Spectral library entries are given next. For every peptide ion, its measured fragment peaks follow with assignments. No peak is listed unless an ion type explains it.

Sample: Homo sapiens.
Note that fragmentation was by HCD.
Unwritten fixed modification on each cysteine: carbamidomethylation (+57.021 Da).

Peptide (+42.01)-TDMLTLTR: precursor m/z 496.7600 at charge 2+
116.070 5 a1
144.065 5 b1
175.119 13 y1
187.144 3 int. LT-CO
215.139 4 int. LT
219.079 15 int. DM-CO
241.081 30 b2-H2O
247.074 9 int. DM
259.092 6 b2
259.139 6 y2-NH3
276.166 12 y2
358.708 2 y6-H2O²⁺
362.137 5 a3
372.121 3 b3-H2O
372.223 2 y3-NH3
389.250 18 y3
390.132 17 b3
472.287 4 y4-H2O
473.274 3 y4-NH3
490.297 100 y4
585.372 10 y5-H2O
586.254 3 b5-H2O
603.381 77 y5
716.407 2 y6-H2O
734.421 21 y6
831.441 4 y7-H2O
849.448 24 y7
Posterior probability: 90%

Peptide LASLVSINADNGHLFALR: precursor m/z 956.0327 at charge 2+
157.135 3 a2
173.130 8 int. SL-CO
175.120 19 y1
185.130 14 b2
201.125 10 int. SL
213.163 3 int. LV
254.152 29 b3-H2O
272.162 40 b3
282.184 5 int. SLV-H2O
288.206 10 y2
300.194 10 int. SLV
357.253 22 a4
359.242 20 y3
367.236 40 b4-H2O
371.233 20 int. ASLV
385.248 22 b4
413.277 4 int. LVSI
456.324 13 a5
466.307 5 b5-H2O
484.317 15 b5
506.314 26 y4
553.342 16 b6-H2O
614.318 10 y11²⁺
619.399 14 y5
666.422 5 b7-H2O
714.376 19 y13²⁺
714.875 21 y13²⁺ iso1
756.454 5 y6
763.913 11 y14²⁺
813.478 14 y7
927.523 36 y8
1042.546 27 y9
1113.587 38 y10
1210.609 5 y11-NH3
1211.612 5 y11-NH3 iso1
1227.629 88 y11
1340.719 28 y12
1405.746 5 b14
1427.752 100 y13
1509.800 3 y14-NH3
1526.815 27 y14
Posterior probability: 99%

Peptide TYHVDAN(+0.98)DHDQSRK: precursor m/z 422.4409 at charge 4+
110.071 100 imm. H
129.102 24 y1-H2O
130.086 13 y1-NH3
136.075 17 imm. Y
147.112 15 y1
159.076 7 int. DA-CO
187.071 5 int. DA
215.102 8 int. VD
237.123 13 a2
251.144 5 y4-NH3²⁺
253.092 12 int. DH
273.133 12 int. YH-CO
301.128 46 int. YH
352.159 10 int. HVD
368.117 5 int. N(+0.98)DH
384.166 12 b3-H2O
385.697 39 y6²⁺
400.196 7 int. YHV
402.176 14 b3
434.206 5 y7-H2O²⁺
434.700 5 y7-NH3²⁺
443.210 32 y7²⁺
474.882 23 y12³⁺
491.720 7 y8-H2O²⁺
500.724 27 y8²⁺
515.222 7 int. YHVD
518.302 20 y4
527.239 8 y9-H2O²⁺
529.235 7 y13³⁺
536.242 18 y9²⁺
584.748 8 y10-H2O²⁺
593.756 15 y10²⁺
633.329 23 y5
643.290 16 y11²⁺
770.387 5 y6
Posterior probability: 99%

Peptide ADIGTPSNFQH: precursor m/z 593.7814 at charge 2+
110.072 13 imm. H
156.077 21 y1
159.077 10 a2
171.113 7 int. IG
187.072 10 b2
201.124 6 int. DI-CO
229.119 5 int. DI
266.126 10 y2-H2O
267.108 8 y2-NH3
272.161 8 a3
284.137 7 y2
299.134 5 int. PSN
300.158 7 b3
357.179 8 b4
365.171 13 y6²⁺
406.689 14 y7-H2O²⁺
430.230 7 a5
435.200 16 y8-H2O²⁺
440.215 14 b5-H2O
446.203 6 int. PSNF
458.227 13 b5
491.743 10 y9-H2O²⁺
545.248 7 y4
574.265 15 int. PSNFQ
585.263 15 parent-NH3²⁺
632.281 13 y5
711.324 7 y6-H2O
712.305 7 y6-NH3
729.334 100 y6
830.381 10 y7
869.392 22 y8-H2O
887.403 33 y8
Posterior probability: 99%

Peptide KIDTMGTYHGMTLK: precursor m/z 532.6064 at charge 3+
110.072 26 imm. H
129.103 100 y1-H2O
130.087 28 y1-NH3
136.077 23 imm. Y
147.114 38 y1
189.087 9 int. DT-CO
217.083 9 int. DT
229.120 10 int. ID
242.187 7 b2
260.198 8 y2
290.118 7 int. TMG
330.167 9 int. IDT
343.689 19 y6²⁺
361.245 8 y3
492.287 5 y4
504.255 10 y9²⁺
524.257 8 b9²⁺
526.607 11 parent-H2O³⁺
526.932 35 parent-NH3³⁺
549.310 39 y5
552.768 12 b10²⁺
569.773 11 y10²⁺
570.276 12 y10²⁺ iso1
620.301 20 y11²⁺
646.325 6 b6
659.802 26 b12-H2O²⁺
668.808 30 b12²⁺
677.814 37 y12²⁺
678.314 38 y12²⁺ iso1
686.369 32 y6
725.352 10 b13²⁺
729.362 5 b7-H2O
734.357 29 y13²⁺
747.376 10 b7
849.431 18 y7
892.424 7 b8-H2O
910.438 10 b8
950.479 9 y8
1007.503 30 y9
Posterior probability: 99%